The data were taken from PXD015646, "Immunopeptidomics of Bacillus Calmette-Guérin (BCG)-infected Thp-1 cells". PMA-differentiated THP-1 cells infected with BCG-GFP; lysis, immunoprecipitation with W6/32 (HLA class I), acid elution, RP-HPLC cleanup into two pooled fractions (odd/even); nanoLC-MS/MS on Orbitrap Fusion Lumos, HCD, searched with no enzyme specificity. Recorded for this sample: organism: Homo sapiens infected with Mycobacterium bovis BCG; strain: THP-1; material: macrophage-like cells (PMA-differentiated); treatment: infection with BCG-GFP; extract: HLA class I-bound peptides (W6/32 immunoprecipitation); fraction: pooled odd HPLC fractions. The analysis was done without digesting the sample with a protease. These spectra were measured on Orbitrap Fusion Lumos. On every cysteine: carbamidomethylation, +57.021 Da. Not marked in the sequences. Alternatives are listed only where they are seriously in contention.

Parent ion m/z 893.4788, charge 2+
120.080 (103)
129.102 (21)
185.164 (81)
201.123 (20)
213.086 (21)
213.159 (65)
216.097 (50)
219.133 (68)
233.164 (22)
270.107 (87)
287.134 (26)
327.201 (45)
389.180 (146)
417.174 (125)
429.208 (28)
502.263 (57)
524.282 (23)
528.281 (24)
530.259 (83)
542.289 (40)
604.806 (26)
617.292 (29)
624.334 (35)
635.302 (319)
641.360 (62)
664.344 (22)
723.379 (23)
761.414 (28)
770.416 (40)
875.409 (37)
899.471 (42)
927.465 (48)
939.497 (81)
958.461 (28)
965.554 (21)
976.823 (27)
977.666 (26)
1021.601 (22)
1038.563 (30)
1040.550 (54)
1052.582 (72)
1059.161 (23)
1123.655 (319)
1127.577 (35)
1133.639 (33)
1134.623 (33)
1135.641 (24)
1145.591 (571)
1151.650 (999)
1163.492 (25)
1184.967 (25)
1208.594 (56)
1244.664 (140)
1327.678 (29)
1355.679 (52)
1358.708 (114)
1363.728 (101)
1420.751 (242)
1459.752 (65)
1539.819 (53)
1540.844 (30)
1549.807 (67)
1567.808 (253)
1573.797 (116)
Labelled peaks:
219.133  y(2)
635.302  y(6)
1145.591  y(11)
1244.664  y(12)
1358.708  y(13)
1459.752  y(14)
1573.797  y(15)
213.159  b(2)
327.201  b(3)
542.289  b(5)
641.360  b(6)
965.554  b(9)
1052.582  b(10)
1151.650  b(11)
1363.728  b(13)
1420.751  b(14)
1567.808  b(15)
201.123  y(2)-H2O
617.292  y(6)-H2O
1127.577  y(11)-H2O
524.282  b(5)-H2O
624.334  b(6)-NH3
1133.639  b(11)-H2O
1134.623  b(11)-NH3
1549.807  b(15)-H2O
185.164  a(2)
1123.655  a(11)
1539.819  a(15)
213.086  internal-PD
216.097  internal-NT
270.107  internal-PDG
417.174  internal-PDGF
429.208  internal-VNTN
530.259  internal-PDGFL
120.080  immonium F
Assignment: IVNTNVPRASVPDGFLS
Confidence: 99%
PTMs: none
Bonds covered: 11 of 16
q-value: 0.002
Order taken from the database: I1-V2, P7-A9, P12-D13, L16-S17